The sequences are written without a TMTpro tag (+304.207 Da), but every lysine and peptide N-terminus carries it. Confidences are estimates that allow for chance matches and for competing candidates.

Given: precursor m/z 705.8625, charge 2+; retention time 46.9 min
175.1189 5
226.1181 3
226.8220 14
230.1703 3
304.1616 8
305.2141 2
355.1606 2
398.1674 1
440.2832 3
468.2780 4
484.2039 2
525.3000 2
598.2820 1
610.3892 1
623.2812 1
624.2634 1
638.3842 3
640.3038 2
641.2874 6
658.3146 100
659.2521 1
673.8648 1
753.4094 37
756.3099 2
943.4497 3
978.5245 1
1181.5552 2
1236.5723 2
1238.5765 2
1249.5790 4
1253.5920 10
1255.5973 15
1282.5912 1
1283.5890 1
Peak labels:
175.12	y1 +R
304.16	y2 +E
658.31	y5 +PQE
943.45	y8 +GLD
468.28	b1 +Y
525.30	b2 +G
638.38	b3 +L
753.41	b4 +D
978.52	b6 +PQ
640.30	y5-H2O
641.29	y5-NH3
756.31	y6-NH3
440.28	a1
610.39	a3
226.12	PQ internal
355.16	PQE internal
484.20	PQEE internal
305.21	cleaved tag
Interpretation: YGLDPQEER - high, 99%
Calculated monoisotopic mass: 1409.7111 Da | Precursor mass error: -0.5 ppm | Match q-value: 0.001 | Precursor neutral mass: 1409.710 Da

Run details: The peptides come from proteins digested with trypsin. The spectra were recorded on Orbitrap Fusion Lumos.